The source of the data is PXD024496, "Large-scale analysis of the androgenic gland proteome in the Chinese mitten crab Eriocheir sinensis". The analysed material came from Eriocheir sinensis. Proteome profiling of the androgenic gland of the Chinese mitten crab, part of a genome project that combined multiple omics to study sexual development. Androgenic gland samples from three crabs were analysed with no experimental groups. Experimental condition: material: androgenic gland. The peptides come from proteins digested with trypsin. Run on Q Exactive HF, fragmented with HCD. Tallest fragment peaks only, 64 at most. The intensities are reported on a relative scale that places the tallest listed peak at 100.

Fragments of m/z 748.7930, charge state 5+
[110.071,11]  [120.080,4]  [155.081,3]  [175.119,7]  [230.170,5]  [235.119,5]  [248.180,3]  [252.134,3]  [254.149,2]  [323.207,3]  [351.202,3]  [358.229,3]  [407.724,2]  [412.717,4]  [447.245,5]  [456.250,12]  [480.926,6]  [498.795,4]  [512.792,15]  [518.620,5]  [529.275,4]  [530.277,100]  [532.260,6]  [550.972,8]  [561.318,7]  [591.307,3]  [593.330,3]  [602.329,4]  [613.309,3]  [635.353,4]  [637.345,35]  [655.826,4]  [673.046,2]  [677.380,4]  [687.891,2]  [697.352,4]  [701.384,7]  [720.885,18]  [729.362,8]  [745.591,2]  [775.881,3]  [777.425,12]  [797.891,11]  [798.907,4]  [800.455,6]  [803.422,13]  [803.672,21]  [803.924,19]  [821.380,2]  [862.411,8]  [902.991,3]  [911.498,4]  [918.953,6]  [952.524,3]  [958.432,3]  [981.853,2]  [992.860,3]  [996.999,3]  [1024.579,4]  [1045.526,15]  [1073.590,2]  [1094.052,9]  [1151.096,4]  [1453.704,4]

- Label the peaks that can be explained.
  175.119	y1 +R
637.345	y5
591.307	y10++
655.826	y11++ +E
729.362	y12++ +F
797.891	y13++ +H
532.260	y13+++
862.411	y14++ +E
918.953	y15++ +L
996.999	y17++ +GV
1045.526	y18++ +P
697.352	y18+++
1094.052	y19++ +P
992.860	y24+++
358.229	b1 +(tmt)-Q
530.277	b3 +GD
720.885	b9++
480.926	b9+++
777.425	b10++ +L
518.620	b10+++
550.972	b11+++ +P
902.991	b13++ +PG
602.329	b13+++
952.524	b14++ +V
635.353	b14+++
673.046	b15+++ +L
1073.590	b16++ +E
155.081	internal PG
235.119	internal PH
252.134	internal PPG
254.149	internal PGV
351.202	internal PPGV
593.330	internal PPGVLE
677.380	internal GK(tmt)FD
911.498	internal PHGK(tmt)FD
110.071	imm. H
120.080	imm. F
230.170	cleaved tag

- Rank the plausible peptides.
  - (tmt)-QGDPHGK(tmt)FDLPPGVLEHFETATRDPAFFR (secure)

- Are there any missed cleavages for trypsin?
  Missed sites: 2, after K7 and R23.

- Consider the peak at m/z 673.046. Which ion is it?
  The ion b15+++ gives the peak at m/z 673.046; it corresponds to the first 15 residues (QGDPHGKFDLPPGVL), charge 3+.

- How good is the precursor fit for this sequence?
  That is an error of -0.7 ppm, since the calculated m/z is 748.7935.

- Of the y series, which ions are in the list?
  y1, y5, y10, y11, y12, y13, y14, y15, y17, y18, y19 and y24.